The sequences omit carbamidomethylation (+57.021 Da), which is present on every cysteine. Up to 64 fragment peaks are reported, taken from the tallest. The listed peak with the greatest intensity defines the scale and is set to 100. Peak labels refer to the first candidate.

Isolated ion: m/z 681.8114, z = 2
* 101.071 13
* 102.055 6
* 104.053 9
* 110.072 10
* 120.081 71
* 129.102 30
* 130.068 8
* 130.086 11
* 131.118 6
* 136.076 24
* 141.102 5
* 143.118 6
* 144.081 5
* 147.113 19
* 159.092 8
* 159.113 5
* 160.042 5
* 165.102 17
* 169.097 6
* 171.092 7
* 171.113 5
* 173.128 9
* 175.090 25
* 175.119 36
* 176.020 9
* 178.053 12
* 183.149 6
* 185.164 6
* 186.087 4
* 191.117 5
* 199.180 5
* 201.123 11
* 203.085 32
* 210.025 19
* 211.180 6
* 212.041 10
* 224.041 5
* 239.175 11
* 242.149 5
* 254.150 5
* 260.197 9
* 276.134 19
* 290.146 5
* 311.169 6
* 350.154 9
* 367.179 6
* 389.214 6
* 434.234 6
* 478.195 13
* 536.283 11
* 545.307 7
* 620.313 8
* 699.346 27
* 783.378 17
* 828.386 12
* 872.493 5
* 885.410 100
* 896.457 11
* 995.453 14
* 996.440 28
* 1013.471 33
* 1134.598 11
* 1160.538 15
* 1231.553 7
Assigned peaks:
175.119: y1
290.146: y2
389.214: y3
536.283: y4
699.346: y5
828.386: y6
885.410: y7
1013.471: y8
1160.538: y9
203.085: b2
350.154: b3
995.453: y8-H2O
996.440: y8-NH3
175.090: a2
186.087: internal QG
276.134: internal FQ
478.195: internal QGEY
101.071: imm Q
102.055: imm E
104.053: imm M
120.081: imm F
136.076: imm Y
Possible identities:
* MAFQGEYFVDR | confident, 99%
Formula: C62H87N15O18S | Precursor mass error: +0.6 ppm | Explained intensity: 58% | Backbone bonds with an ion: 9 of 10 | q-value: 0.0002 | Order taken from the database: M1-A2

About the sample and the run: The protease used was trypsin. Peaks come from MaxQuant's processed lists, in which most multiply charged fragments are given as 1+.